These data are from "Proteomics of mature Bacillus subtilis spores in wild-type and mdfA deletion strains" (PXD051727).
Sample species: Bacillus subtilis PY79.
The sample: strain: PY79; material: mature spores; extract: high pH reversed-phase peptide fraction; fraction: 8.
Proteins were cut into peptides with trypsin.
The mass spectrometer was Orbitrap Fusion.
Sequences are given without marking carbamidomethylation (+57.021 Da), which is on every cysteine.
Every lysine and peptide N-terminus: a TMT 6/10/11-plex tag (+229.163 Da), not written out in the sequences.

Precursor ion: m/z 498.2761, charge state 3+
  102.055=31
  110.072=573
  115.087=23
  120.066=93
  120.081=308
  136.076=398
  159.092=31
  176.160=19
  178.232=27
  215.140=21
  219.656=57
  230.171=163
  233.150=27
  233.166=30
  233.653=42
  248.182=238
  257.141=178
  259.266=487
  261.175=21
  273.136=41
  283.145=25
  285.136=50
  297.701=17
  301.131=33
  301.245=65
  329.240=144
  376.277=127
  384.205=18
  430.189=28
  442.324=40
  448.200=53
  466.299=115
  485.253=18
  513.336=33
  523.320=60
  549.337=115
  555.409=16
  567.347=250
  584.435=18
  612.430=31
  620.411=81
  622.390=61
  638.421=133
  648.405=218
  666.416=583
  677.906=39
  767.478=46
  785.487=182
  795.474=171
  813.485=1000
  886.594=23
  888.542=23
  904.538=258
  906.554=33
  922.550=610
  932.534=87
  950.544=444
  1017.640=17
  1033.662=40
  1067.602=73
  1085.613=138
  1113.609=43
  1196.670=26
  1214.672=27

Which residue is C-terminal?
T, threonine.

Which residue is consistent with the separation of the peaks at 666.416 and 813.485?
Observed difference: 147.069. Matching residue: phenylalanine (F). Residue mass: 147.068.

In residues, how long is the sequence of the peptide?
Residues: 10.

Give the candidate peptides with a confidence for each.
VHTVFHYFLT - 99%

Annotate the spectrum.
102.055	y1-H2O
110.072	Imm-H
120.066	y1
120.081	Imm-F
136.076	Imm-Y
215.140	y2-H2O
230.171	tag ion
233.150	y2
233.653	b2 2+
257.141	internal-FH-CO
273.136	internal-HY-CO
285.136	internal-FH
301.131	internal-HY
301.245	a1
329.240	b1
384.205	internal-VFH
448.200	internal-FHY
466.299	b2
485.253	internal-HTVF
549.337	b3-H2O
567.347	b3
638.421	a4
648.405	b4-H2O
666.416	b4
785.487	a5
795.474	b5-H2O
813.485	b5
922.550	a6
932.534	b6-H2O
950.544	b6
1085.613	a7
1113.609	b7

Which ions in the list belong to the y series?
y1 and y2.